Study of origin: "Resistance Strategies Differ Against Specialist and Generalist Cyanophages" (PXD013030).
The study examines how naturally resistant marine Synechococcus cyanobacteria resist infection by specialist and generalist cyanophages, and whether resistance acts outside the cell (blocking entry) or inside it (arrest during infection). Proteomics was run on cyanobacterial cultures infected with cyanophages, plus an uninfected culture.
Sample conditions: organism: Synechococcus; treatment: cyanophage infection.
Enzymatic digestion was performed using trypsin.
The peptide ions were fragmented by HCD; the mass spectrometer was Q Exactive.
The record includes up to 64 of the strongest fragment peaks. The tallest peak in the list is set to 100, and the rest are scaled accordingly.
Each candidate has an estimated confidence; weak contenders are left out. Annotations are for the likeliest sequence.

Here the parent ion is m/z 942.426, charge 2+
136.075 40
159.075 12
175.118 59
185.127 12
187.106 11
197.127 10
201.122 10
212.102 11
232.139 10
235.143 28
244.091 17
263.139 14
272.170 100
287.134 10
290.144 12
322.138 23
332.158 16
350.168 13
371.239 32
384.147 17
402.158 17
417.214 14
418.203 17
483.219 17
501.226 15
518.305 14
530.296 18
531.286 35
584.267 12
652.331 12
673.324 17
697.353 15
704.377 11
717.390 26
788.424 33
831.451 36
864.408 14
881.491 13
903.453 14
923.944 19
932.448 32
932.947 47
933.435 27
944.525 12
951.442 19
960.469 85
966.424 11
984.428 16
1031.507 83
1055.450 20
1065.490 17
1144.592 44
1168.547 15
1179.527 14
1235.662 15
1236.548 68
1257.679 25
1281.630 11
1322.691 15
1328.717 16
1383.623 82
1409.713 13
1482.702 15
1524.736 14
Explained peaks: y1 = 175.12, y2 = 272.17, y3 = 371.24, y4 = 518.31, y5 = 704.38, y6 = 864.41, y7 = 951.44, y8 = 1065.49, y9 = 1179.53, y10 = 1236.55, y11 = 1383.62, y12 = 1482.70, b2 = 159.08, b4 = 287.13, b5 = 402.16, b6 = 501.23, b3-H2O = 212.10, b5-H2O = 384.15, b6-H2O = 483.22, int AGD = 244.09, int VFGN = 418.20
Best hit: ASAGDVFGNNSC[+57.0215]WFVPR [0.99]
Modified residues: carbamidomethylation on C12 | Matched intensity: 38% | Cleavages seen: 14 of 16 | Precursor neutral mass: 1882.837 Da